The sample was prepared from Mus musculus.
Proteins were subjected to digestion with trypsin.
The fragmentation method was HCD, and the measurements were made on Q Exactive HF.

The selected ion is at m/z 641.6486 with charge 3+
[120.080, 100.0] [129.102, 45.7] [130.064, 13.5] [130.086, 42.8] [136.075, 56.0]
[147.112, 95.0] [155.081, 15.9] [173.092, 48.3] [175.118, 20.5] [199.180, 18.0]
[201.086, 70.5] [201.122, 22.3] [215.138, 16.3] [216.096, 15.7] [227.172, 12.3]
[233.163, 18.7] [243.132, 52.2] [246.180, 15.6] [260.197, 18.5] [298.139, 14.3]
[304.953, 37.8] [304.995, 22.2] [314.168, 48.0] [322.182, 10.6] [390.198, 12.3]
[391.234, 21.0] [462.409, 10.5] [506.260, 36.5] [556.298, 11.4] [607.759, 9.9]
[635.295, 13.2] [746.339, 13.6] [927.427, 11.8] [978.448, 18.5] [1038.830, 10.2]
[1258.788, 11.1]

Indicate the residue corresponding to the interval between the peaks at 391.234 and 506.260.
Peak-to-peak difference 115.026; matches asparagine (N) with deamidation, residue mass 115.027.

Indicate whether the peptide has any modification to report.
Yes, specifically deamidation on N13.

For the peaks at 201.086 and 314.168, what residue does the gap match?
The gap amounts to 113.082; the matching residue is leucine or isoleucine (L/I) at residue mass 113.084.

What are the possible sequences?
AELLEFLESQQEN[+0.9840]MIK
Estimated probability: 99%
Alternative assignments: n/a

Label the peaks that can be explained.
120.080,imm. F
147.112,y1
201.086,b2
243.132,internal-EL
173.092,a2
314.168,b3
129.102,y1-H2O
130.086,y1-NH3
506.260,y4
391.234,y3
260.197,y2
978.448,y8
199.180,internal-LL-CO
215.138,internal-EL-CO
216.096,internal-SQ
746.339,y6-NH3
635.295,y5
227.172,internal-LL
390.198,internal-LEF
556.298,b5

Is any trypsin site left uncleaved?
Zero.

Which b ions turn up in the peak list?
b2, b3 and b5.

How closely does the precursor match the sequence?
The deviation from the calculated m/z of 641.6520 is -5.4 ppm.

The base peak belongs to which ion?
The signal at m/z 120.080 is annotated imm. F: the immonium ion of phenylalanine.